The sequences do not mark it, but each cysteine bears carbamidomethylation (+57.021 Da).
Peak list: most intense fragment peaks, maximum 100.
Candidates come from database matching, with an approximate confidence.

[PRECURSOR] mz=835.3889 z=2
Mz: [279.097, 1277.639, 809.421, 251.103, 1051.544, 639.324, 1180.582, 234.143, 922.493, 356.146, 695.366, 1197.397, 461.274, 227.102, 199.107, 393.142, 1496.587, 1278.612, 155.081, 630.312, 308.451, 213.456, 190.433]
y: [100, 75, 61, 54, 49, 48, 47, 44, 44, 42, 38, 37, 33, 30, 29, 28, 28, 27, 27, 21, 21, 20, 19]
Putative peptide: YDNPEEINSFNISK
Confidence in the match: firm, 99%
Modifications: none | Share of listed intensity explained: 81% | Measured neutral mass: 1668.763 Da | Order not fixed by the main ion series: Y1-D2, S9-F10, N11-I12, S13-K14
Annotated peaks: int PE-CO at 199.107; int PE at 227.102; y2+ at 234.143; a2+ at 251.103; b2+ at 279.097; int PEE at 356.146; b3+ at 393.142; y4+ at 461.274; y11-H2O++ at 630.312; y11++ at 639.324; y6+ at 695.366; y7+ at 809.421; y8+ at 922.493; y9+ at 1051.544; y10+ at 1180.582; y11+ at 1277.639

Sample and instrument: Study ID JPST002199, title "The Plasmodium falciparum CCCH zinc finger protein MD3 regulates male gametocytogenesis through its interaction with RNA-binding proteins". Experimental condition: organism: Plasmodium falciparum. The digesting enzyme was trypsin. Fragmentation method: HCD.